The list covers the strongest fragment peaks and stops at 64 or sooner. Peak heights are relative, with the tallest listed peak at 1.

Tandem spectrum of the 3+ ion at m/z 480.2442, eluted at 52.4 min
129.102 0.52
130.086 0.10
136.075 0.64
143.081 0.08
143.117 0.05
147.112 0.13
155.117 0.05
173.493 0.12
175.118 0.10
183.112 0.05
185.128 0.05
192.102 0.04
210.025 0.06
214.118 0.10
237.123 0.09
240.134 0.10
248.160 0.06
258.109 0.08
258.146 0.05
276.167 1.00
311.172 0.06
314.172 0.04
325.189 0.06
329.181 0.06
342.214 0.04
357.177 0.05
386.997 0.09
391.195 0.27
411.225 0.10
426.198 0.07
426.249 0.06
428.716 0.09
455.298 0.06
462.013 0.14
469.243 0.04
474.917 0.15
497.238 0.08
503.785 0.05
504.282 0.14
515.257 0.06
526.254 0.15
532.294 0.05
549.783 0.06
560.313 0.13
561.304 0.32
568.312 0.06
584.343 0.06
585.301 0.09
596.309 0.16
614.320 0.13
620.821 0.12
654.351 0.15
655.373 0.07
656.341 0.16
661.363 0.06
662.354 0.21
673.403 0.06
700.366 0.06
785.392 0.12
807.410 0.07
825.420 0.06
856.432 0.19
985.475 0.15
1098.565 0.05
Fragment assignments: 175.12 [y1 +R], 276.17 [y2 +T], 391.20 [y3 +N[+0.9840]], 504.28 [y4 +L], 561.30 [y5 +G], 662.35 [y6 +T], 825.42 [y7 +Y], 258.15 [b2 +EK], 329.18 [b3 +A], 515.26 [b5 +DA], 614.32 [b6 +V], 807.41 [y7-H2O], 240.13 [b2-H2O], 311.17 [b3-H2O], 426.20 [b4-H2O], 497.24 [b5-H2O], 596.31 [b6-H2O], 258.11 [int(ADA)], 357.18 [int(ADAV)], 136.08 [Imm-Y]
Possible sequences:
* EKADAVYTGLN[+0.9840]TR - 99%
Elemental formula: C61H99N17O23
Mass error: +0.6 ppm
Explained intensity: 47%
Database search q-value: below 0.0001

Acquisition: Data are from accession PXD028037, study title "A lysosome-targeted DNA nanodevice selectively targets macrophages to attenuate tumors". Sample organism: Mus musculus. The proteins were cleaved with trypsin. Spectra from Orbitrap Fusion Lumos, fragmentation method HCD.